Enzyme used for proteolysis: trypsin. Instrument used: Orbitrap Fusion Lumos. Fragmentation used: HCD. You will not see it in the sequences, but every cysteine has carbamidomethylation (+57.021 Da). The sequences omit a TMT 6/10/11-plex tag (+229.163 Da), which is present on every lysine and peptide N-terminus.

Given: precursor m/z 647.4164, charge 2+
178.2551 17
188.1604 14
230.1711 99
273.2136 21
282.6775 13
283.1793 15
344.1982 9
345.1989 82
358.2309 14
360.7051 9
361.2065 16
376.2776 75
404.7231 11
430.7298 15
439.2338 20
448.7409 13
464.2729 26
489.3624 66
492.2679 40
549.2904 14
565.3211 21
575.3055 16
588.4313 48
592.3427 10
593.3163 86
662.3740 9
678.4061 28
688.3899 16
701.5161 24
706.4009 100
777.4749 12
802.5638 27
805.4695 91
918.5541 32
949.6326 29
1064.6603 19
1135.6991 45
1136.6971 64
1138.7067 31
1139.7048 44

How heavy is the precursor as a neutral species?
First m/z − 1.00728, then × 2: 1292.818 Da.

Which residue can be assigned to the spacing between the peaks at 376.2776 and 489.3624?
The difference is 113.0848, which corresponds to leucine or isoleucine (L/I), residue mass 113.0841.

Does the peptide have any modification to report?
None.

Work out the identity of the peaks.
230.1711 [whole tag], 345.1989 [b1], 376.2776 [y1], 464.2729 [a2], 489.3624 [y2], 492.2679 [b2], 565.3211 [a3], 575.3055 [b3-H2O], 588.4313 [y3], 593.3163 [b3], 678.4061 [a4], 688.3899 [b4-H2O], 701.5161 [y4], 706.4009 [b4], 777.4749 [a5], 802.5638 [y5], 805.4695 [b5], 918.5541 [b6], 949.6326 [y6]

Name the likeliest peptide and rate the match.
DFTLVLK
Posterior probability: 0.99

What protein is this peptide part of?
Peptidase M24 (Dhaf_4587, B8FWU0), residues 423 to 429.

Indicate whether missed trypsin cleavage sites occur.
The peptide contains none.